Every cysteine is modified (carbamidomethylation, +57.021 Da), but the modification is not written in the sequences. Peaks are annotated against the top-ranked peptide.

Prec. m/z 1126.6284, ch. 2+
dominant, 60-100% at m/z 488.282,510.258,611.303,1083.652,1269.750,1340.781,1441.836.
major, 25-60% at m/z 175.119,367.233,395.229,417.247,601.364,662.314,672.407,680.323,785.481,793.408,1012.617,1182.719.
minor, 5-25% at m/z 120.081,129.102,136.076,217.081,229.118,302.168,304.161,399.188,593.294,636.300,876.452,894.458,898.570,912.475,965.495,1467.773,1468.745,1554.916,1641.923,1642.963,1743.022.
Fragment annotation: 175.119 [y1] | 304.161 [y2] | 417.247 [y3] | 488.282 [y4] | 601.364 [y5] | 672.407 [y6] | 785.481 [y7] | 898.570 [y8] | 1012.617 [y9] | 1083.652 [y10] | 1182.719 [y11] | 1269.750 [y12] | 1340.781 [y13] | 1441.836 [y14] | 1554.916 [y15] | 1641.923 [y16] | 1743.022 [y17] | 395.229 [b4] | 510.258 [b5] | 611.303 [b6] | 912.475 [b9] | 1467.773 [b15] | 593.294 [b6-H2O] | 680.323 [b7-H2O] | 793.408 [b8-H2O] | 894.458 [b9-H2O] | 965.495 [b10-H2O] | 367.233 [a4] | 217.081 [internal-DT] | 229.118 [internal-ID]
Leading candidate: [Gln->pyro-Glu]-QGLIDTSLTASVANLLAIAIER - 99%
Matched intensity: 87% | Bond coverage: 18 of 21 | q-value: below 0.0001 | Protein: Lysophosphatidic acid receptor 1 (Lpar1, P61793) | Residues: 125-146 | Organism: Mus musculus | Precursor neutral mass: 2251.242 Da | Stretches of unproven order: Q1-I4

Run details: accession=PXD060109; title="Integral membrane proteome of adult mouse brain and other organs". Species of origin: Mus musculus. Conditions of this sample: genotype: wild type; material: bladder; extract: integral membrane fraction (carbonate-extracted); time: adult. The enzyme used for digestion was trypsin.